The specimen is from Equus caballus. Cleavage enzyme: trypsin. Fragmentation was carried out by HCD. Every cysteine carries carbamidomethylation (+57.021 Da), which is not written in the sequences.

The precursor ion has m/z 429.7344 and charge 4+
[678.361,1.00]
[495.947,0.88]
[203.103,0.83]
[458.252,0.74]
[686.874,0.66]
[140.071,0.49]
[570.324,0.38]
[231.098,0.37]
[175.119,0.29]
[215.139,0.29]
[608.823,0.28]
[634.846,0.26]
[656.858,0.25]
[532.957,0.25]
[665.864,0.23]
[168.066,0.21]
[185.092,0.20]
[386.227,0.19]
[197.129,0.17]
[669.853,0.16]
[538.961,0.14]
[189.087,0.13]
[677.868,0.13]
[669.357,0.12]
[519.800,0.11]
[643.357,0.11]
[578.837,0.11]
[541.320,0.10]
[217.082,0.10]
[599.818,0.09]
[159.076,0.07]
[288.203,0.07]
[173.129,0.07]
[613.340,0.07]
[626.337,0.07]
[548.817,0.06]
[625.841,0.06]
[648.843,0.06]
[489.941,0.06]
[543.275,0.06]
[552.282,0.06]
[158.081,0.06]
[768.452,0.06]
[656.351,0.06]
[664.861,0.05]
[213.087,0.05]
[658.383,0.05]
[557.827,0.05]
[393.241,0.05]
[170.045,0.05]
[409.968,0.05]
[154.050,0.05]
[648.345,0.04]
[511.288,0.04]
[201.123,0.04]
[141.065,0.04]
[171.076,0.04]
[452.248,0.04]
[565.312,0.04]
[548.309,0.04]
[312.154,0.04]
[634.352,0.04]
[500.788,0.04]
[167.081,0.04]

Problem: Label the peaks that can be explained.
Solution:
173.129,internal IS-CO
175.119,y1
189.087,internal SE-CO
201.123,internal IS
203.103,a2
213.087,b2-H2O
217.082,internal SE
231.098,b2
288.203,y2
386.227,y9+++
393.241,y6++
458.252,y11+++
495.947,y12+++
519.800,y8-NH3++
538.961,y13+++
541.320,y4-NH3
570.324,y9-NH3++
578.837,y9++
634.352,y10-H2O++
634.846,y10-NH3++
643.357,y10++
677.868,y11-H2O++
678.361,y11-NH3++
686.874,y11++
768.452,y6-NH3

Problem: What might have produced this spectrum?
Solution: TEISETNRNINRLR
Posterior probability: 99%

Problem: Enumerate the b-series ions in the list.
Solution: b2.

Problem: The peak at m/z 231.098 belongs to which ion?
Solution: The m/z 231.098 peak is b2, meaning the first 2 residues (TE), charge 1+.

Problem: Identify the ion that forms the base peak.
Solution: m/z: 678.361 | Ion: y11-NH3++ | Description: the last 11 residues (SETNRNINRLR), charge 2+ after loss of ammonia

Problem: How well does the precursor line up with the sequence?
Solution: m/z (calc) = 429.7341; error = +0.6 ppm.